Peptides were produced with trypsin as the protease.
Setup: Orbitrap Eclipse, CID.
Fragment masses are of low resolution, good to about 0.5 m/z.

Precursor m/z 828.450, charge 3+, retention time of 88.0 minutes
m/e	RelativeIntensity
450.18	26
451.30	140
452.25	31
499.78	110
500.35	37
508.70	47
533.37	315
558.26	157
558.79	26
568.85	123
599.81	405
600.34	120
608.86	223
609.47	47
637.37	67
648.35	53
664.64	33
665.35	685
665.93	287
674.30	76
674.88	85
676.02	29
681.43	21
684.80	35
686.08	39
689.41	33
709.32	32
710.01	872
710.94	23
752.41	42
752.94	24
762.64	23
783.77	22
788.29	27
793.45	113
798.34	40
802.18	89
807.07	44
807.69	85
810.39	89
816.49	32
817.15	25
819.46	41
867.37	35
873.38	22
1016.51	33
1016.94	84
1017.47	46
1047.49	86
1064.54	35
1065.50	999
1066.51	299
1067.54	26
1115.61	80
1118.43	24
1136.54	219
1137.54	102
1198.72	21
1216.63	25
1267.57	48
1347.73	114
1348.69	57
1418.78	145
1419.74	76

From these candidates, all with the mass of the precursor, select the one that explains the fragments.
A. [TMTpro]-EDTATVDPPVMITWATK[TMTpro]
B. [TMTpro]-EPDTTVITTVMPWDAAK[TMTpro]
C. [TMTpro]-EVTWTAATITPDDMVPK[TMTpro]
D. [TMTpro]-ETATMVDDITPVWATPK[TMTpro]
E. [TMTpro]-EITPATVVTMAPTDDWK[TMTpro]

Best fit: E

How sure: 99%
Labelled peaks: 451.30: y1 | 452.25: y1 iso1 | 533.37: y6++ | 558.26: b8++ | 568.85: y7++ | 599.81: b9-H2O++ | 608.86: b9++ | 637.37: y2 | 648.35: b3 | 665.35: b10-H2O++ | 674.88: b10++ | 684.80: y9++ | 710.01: b11++ | 752.41: y3 | 816.49: b5 | 867.37: y4 | 1047.49: y6-H2O | 1065.50: y6 | 1066.51: y6 iso1 | 1115.61: b8 | 1136.54: y7 | 1137.54: y7 iso1 | 1198.72: b9-H2O | 1216.63: b9 | 1267.57: y8 | 1347.73: b10 | 1348.69: b10 iso1 | 1418.78: b11 | 1419.74: b11 iso1